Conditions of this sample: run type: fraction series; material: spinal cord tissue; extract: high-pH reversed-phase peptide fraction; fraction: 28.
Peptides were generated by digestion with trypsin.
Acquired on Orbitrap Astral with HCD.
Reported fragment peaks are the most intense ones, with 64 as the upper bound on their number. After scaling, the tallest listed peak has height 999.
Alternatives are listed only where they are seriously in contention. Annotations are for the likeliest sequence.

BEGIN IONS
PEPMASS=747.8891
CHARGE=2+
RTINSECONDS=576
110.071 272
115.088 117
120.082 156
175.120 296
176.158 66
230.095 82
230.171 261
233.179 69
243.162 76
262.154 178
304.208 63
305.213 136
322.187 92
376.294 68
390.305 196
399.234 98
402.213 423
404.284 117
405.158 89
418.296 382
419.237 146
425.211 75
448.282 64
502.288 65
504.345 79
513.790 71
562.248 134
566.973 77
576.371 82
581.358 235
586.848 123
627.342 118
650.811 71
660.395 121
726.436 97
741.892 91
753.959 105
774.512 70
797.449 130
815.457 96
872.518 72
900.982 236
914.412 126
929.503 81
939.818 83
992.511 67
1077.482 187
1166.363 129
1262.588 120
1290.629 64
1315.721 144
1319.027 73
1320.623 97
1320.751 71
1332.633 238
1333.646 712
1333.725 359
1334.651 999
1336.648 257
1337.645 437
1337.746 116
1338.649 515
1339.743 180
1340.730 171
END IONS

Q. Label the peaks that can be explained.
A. 175.12: y1 +R, 322.19: y2 +F, 419.24: y3 +P, 914.41: y7, 1077.48: y8 +Y, 418.30: b1 +[TMTpro]-L, 581.36: b2 +Y, 815.46: b4 +FS, 402.21: y3-NH3, 797.45: b4-H2O, 390.31: a1, 405.16: int(C[Carbamidomethyl]PF), 120.08: imm. F, 305.21: cleaved tag

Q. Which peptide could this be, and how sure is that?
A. [TMTpro]-LYFSTC[Carbamidomethyl]PFR
Assignment confidence: 99%
Not ruled out: none

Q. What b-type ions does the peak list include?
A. b1, b2 and b4.